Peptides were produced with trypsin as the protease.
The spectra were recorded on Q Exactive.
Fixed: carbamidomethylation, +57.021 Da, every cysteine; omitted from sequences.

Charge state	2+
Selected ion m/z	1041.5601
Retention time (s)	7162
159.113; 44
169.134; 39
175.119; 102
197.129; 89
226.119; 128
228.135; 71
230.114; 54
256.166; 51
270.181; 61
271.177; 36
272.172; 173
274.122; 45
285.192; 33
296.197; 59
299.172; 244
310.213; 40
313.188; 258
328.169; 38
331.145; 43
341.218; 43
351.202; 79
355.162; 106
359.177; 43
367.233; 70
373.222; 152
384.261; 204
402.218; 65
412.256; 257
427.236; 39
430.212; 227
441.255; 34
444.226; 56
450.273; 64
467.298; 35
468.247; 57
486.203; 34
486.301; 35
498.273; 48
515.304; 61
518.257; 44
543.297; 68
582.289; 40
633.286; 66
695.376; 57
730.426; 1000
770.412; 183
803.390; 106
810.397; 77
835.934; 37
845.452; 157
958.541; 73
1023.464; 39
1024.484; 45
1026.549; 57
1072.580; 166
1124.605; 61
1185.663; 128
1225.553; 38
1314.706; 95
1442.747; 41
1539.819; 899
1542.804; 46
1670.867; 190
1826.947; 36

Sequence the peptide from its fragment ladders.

Neutral mass 2081.106 Da (precursor m/z 1041.5601, 2+).

Take water plus a proton (19.018) as the start and read the y series from the C-terminus:
y1 175.119: +156.101 = R
y2 272.172: +97.053 = P
y3 373.222: +101.050 = T
y4 486.301: +113.079 = L/I
y6 730.426: +244.125 = a mass that would fit F + P, or L/I + M
y7 845.452: +115.026 = D
y8 958.541: +113.089 = L/I
y9 1072.580: +114.039 = N
y10 1185.663: +113.083 = L/I
y11 1314.706: +129.043 = E
y13 1539.819: +225.113 = a mass that would fit P + Q
y14 1670.867: +131.048 = M
y16 1826.947: +156.080 = a mass that would fit G + V
Interval from the last y ion to the full peptide (MH+): 255.17 = a mass that would fit R + V

The b series goes from the N-terminus, and its starting value is a proton (1.007):
b? 256.166: +255.159 = a mass that would fit R + V
b? 313.188: +57.022 = G
b? 412.256: +99.068 = V
b? 543.297: +131.041 = M

Result: {255.159}GVM{225.113}ELNLD{244.125}LTPR, incomplete where a mass is shown. Read L as L or I.

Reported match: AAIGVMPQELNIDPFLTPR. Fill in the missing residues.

255.159 Da is AAI, whose residues add up to 255.158.
225.113 Da is PQ, whose residues add up to 225.111.
244.125 Da is PF, whose residues add up to 244.121.
The peptide's calculated mass is 2081.098 Da.

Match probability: 0.99
Peak labels: 175.119 y1 | 226.119 internal PQ | 228.135 internal LN | 256.166 b3 | 270.181 internal IGV | 272.172 y2 | 285.192 a4 | 313.188 b4 | 328.169 internal VMP | 341.218 internal LNI | 355.162 internal PQE | 373.222 y3 | 384.261 a5 | 412.256 b5 | 468.247 internal PQEL | 486.203 internal MPQE | 486.301 y4 | 515.304 a6 | 543.297 b6 | 582.289 internal PQELN | 695.376 internal PQELNI | 730.426 y6 | 770.412 y13^2 | 835.934 y14^2 | 845.452 y7 | 958.541 y8 | 1072.580 y9 | 1185.663 y10 | 1314.706 y11 | 1539.819 y13 | 1670.867 y14 | 1826.947 y16